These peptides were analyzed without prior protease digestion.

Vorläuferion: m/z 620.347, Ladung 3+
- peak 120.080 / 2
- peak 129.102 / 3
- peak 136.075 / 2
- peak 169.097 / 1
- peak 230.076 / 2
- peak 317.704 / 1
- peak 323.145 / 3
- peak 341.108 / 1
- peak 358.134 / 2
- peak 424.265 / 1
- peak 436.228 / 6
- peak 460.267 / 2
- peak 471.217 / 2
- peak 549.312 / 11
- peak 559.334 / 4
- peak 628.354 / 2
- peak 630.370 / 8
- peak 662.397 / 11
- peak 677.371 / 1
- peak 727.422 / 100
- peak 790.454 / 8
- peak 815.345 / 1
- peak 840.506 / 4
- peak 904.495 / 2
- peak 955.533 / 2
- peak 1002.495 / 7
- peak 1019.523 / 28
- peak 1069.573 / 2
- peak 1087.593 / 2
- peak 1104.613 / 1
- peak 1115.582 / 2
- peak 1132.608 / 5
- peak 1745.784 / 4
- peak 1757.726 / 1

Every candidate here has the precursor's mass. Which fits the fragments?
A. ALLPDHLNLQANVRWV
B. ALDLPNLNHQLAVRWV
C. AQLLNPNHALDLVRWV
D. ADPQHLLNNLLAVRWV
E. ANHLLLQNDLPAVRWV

Option E. Totals of matched b and y ions: 2 for A, 3 for B, 2 for C, 3 for D and 15 for E.

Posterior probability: 0.99
Ion assignments:
169.097  int PA
230.076  int ND
323.145  b3
358.134  int QND
424.265  int PAVR
436.228  b4
460.267  y3
471.217  int LQND
549.312  b5
559.334  y4
630.370  y5
662.397  b6
727.422  y6
790.454  b7
840.506  y7
904.495  b8
955.533  y8
1002.495  b9-17
1019.523  b9
1069.573  y9
1104.613  a10
1115.582  b10-17
1132.608  b10